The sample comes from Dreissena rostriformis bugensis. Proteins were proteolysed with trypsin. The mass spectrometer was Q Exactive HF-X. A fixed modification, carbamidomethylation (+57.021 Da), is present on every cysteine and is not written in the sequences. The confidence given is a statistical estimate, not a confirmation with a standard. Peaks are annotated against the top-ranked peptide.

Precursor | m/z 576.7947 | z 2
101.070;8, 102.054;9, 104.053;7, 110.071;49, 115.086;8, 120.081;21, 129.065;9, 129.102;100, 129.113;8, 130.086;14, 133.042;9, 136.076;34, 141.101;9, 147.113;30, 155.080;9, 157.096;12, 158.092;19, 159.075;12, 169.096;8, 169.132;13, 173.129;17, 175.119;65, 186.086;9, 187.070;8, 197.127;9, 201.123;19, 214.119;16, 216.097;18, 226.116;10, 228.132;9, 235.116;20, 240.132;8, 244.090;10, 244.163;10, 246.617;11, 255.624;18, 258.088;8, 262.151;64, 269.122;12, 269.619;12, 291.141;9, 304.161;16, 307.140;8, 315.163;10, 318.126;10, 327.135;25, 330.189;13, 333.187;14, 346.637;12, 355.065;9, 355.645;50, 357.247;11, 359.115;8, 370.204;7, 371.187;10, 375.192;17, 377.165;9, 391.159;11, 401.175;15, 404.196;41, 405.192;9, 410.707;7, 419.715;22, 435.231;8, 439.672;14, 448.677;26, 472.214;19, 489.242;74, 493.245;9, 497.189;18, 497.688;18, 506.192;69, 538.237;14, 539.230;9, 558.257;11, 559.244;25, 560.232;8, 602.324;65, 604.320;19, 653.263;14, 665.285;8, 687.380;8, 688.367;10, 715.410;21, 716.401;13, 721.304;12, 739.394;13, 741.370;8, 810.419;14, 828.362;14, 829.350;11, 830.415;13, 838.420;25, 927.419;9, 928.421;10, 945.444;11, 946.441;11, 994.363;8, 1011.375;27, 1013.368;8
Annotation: 129.102 a1, 110.071 immonium H, 404.196 y3, 147.113 y1, 838.420 y7, 419.715 y7++, 604.320 y5, 214.119 b2, 130.086 y1-NH3, 157.096 b1, 315.163 b3, 371.187 y6++, 133.042 immonium C(cam), 741.370 y6, 307.140 y2, 435.231 int PHTV, 410.707 y7-H2O++
Interpretation: [Carbamyl]-IGTPHTVPCK (fairly confident, 85%)
PTMs: carbamylation on the N-terminus
Precursor mass error: -0.8 ppm
Explained intensity: 22%
Observed mass: 1151.575 Da
Order not fixed by the main ion series: T6-V7